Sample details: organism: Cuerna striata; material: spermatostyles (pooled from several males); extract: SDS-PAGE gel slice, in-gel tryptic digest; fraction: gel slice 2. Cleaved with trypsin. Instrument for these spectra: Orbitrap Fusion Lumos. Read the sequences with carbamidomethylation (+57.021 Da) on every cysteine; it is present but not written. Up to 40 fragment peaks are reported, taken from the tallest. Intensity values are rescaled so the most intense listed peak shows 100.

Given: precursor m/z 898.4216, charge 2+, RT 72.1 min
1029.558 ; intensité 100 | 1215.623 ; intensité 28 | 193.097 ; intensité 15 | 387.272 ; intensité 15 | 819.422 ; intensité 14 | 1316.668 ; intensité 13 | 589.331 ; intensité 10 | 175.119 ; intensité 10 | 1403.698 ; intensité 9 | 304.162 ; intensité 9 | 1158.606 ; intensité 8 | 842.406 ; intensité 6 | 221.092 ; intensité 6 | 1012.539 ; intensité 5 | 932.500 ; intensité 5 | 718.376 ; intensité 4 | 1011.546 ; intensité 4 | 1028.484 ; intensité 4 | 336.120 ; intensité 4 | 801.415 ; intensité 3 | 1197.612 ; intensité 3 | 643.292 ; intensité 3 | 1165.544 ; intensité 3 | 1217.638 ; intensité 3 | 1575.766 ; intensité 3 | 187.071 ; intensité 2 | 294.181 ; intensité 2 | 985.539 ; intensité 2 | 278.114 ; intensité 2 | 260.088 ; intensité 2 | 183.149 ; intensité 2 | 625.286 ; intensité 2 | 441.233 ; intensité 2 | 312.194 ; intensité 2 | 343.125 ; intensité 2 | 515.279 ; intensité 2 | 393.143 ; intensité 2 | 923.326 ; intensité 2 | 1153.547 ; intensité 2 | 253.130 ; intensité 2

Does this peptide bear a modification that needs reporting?
The answer is no.

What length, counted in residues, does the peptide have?
It has 17 residues.

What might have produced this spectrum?
* GYGDSTGEPLTESDLVR (99%)

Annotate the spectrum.
y1: 175.119
y3: 387.272
y5: 589.331
y6: 718.376
y7: 819.422
y8: 932.500
y9: 1029.558
y9++: 515.279
y10: 1158.606
y11: 1215.623
y12: 1316.668
y13: 1403.698
b2: 221.092
b3: 278.114
b4: 393.143
y7-H2O: 801.415
y9-H2O: 1011.546
y9-NH3: 1012.539
y11-H2O: 1197.612
a2: 193.097
internal GE: 187.071
internal GDS: 260.088
internal PLT-H2O: 294.181
internal PLT: 312.194
internal YGD: 336.120
internal EPLT: 441.233
internal PLTESD: 643.292